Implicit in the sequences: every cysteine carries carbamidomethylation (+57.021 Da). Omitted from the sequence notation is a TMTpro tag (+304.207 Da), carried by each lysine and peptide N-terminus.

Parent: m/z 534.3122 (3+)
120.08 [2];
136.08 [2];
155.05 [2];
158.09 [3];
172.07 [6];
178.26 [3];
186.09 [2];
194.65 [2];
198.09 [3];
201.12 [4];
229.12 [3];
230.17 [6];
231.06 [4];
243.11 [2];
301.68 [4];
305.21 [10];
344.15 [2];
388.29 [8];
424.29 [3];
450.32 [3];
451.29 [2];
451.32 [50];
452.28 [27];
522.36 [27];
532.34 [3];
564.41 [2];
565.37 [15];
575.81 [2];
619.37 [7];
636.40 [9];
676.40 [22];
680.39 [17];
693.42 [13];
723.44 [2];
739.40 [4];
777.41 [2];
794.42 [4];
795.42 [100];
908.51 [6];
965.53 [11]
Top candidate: FLDDLGNAK
Reliability: very high
Modified residues: only the fixed ones
Formula: C60[13C]14H119N13[15N]4O21
Calculated monoisotopic mass: 1599.9118 Da
Bond coverage: 8 of 8
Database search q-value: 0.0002
From protein: BAG family molecular chaperone regulator 2 (Bag2, Q91YN9)
Protein positions: 124-132
Organism: Mus musculus
Residues the ladder does not order: none
Marked peaks: [(120.08, "immonium F"), (158.09, "internal NA-CO"), (172.07, "internal GN"), (186.09, "internal NA"), (201.12, "internal LD-CO"), (229.12, "internal LD"), (231.06, "internal DD"), (243.11, "internal GNA"), (305.21, "tag ion"), (344.15, "internal LDD"), (424.29, "a1"), (451.32, "y1"), (452.28, "b1"), (522.36, "y2"), (565.37, "b2"), (619.37, "y3-NH3"), (636.40, "y3"), (676.40, "y4-NH3"), (680.39, "b3"), (693.42, "y4"), (777.41, "b4-H2O"), (795.42, "b4"), (908.51, "b5"), (965.53, "b6")]

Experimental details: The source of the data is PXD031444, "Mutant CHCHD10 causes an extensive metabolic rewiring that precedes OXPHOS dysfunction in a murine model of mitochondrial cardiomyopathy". Source species: Mus musculus. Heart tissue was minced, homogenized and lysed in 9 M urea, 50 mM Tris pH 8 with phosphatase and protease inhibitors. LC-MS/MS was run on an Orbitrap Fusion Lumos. Conditions of this sample: material: heart. Proteins were subjected to digestion with trypsin. MS instrument: Orbitrap Fusion Lumos | fragmentation: HCD.